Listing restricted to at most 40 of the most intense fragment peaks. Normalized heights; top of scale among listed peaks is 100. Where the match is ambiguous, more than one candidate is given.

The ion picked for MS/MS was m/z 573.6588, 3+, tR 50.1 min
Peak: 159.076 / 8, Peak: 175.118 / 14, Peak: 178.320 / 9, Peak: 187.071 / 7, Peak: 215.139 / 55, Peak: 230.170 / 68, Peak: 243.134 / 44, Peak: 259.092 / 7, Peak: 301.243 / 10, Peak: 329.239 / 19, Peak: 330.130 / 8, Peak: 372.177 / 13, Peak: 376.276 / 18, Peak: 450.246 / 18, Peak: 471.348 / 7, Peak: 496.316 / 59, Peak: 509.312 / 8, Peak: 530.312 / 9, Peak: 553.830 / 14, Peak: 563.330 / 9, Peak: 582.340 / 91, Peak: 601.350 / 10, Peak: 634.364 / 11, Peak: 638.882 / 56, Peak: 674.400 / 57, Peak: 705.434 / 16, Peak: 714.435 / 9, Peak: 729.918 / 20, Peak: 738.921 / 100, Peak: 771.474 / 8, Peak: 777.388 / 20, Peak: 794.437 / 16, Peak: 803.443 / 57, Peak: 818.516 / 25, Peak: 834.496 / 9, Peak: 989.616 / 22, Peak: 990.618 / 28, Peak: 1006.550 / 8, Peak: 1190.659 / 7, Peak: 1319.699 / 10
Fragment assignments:
y1+ 175.118
y4+ 450.246
y5+ 563.330
y6+ 634.364
y7++ 496.316
y8++ 553.830
y9++ 582.340
y10++ 638.882
y11++ 674.400
y12++ 738.921
y13++ 803.443
b2+ 243.134
b3+ 372.177
y12-H2O++ 729.918
y13-H2O++ 794.437
a2+ 215.139
int. EE 259.092
int. EEA 330.130
int. GDK(+229.16) 530.312
int. GDK(+229.16)A 601.350
intact tag 230.170
Peptide: IEEALGDK(+229.16)AIFAGR - 99%
Molecular formula: C74[13C]4H128N19[15N]O23 | Calculated mass: 1717.9566 Da | Explained intensity: 75% | Backbone bonds with an ion: 11 of 13 | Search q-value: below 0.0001 | Source protein: Beta-enolase (ENO3, P13929) | Position in protein: 413-426 | Precursor neutral mass: 1717.955 Da | Residues the ladder does not order: F11-G13

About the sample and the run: In terms of species, the sample is from Homo sapiens. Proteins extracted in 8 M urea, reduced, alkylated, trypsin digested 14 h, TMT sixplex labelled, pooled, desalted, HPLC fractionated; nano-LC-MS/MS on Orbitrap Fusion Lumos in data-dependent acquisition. The protease used was trypsin. Which instrument and fragmentation? Orbitrap Fusion Lumos and HCD.